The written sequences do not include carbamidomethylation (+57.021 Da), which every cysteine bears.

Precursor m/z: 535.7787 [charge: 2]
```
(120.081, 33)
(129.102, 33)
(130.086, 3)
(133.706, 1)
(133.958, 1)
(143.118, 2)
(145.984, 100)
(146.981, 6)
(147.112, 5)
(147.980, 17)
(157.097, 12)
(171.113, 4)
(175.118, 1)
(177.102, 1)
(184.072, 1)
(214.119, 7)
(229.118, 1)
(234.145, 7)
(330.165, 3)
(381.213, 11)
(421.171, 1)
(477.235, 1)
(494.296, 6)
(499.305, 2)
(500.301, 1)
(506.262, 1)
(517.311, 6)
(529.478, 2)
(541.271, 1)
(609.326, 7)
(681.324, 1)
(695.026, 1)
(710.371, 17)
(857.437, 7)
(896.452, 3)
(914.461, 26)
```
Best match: (carb)-LGFTDLFSK - 99%
Modifications: carbamylation on the N-terminus
Elemental formula: C50H75N11O15
Precursor error: -1.5 ppm
Share of listed intensity explained: 55%
Bond coverage: 8 of 8
Source protein: Kallistatin (SERPINA4, P29622)
Taxon: Homo sapiens
Precursor neutral mass: 1069.543 Da
Peak assignments: 120.081 Imm-F | 129.102 a1 | 130.086 y1-NH3 | 147.112 y1 | 157.097 b1 | 214.119 b2 | 229.118 int. DL | 234.145 y2 | 330.165 int. TDL | 381.213 y3 | 421.171 int. GFTD | 477.235 int. FTDL | 494.296 y4 | 609.326 y5 | 710.371 y6 | 857.437 y7 | 896.452 y8-H2O | 914.461 y8

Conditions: Sample species: Homo sapiens. Conditions of this sample: extract: depleted plasma, basic reversed-phase peptide fraction; fraction: 7. Digestion enzyme: trypsin. Fragmentation type: HCD.